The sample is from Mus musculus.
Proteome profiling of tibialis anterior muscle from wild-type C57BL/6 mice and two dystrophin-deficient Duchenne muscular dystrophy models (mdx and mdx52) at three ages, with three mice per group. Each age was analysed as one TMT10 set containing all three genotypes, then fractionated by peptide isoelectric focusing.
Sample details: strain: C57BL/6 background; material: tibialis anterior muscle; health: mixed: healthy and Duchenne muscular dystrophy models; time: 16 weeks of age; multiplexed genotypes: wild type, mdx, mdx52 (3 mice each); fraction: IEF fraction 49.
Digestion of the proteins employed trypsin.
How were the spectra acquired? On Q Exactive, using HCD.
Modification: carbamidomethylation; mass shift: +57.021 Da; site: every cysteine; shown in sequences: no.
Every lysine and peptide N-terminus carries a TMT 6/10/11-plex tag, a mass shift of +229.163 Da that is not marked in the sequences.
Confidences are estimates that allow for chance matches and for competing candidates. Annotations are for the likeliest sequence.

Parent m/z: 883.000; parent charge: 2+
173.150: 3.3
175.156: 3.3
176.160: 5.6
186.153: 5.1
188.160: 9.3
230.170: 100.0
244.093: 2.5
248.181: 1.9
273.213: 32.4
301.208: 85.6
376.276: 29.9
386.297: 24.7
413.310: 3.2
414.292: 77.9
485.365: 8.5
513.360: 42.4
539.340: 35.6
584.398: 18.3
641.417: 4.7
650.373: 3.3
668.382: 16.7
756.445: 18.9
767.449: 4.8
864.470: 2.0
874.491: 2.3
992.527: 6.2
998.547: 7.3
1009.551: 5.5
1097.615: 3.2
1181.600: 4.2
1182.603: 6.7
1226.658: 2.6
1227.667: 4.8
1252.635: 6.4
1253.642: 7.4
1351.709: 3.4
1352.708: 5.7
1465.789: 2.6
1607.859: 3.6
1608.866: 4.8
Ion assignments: {"y1": 376.276, "y2": 539.340, "y3": 668.382, "y4": 767.449, "y6": 1009.551, "y8": 1181.600, "y9": 1252.635, "y10": 1351.709, "b1": 301.208, "b2": 414.292, "b3": 513.360, "b4": 584.398, "b5": 641.417, "b6": 756.445, "b8": 998.547, "b9": 1097.615, "b10": 1226.658, "y3-H2O": 650.373, "y5-NH3": 864.470, "y6-NH3": 992.527, "a1": 273.213, "a2": 386.297, "a3": 485.365, "prec-NH3 2+": 874.491, "int DQ": 244.093, "whole tag": 230.170, "y9 M+1": 1253.642}
Rank 1: AIVAGDQNVEYK (0.99)
Monoisotopic mass: 1763.9823 Da | Intensity explained: 90% | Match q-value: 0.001 | Protein match: Four and a half LIM domains protein 1 (Fhl1, P97447) | Position in protein: 107-118 | Taxon: Mus musculus | Observed mass: 1763.985 Da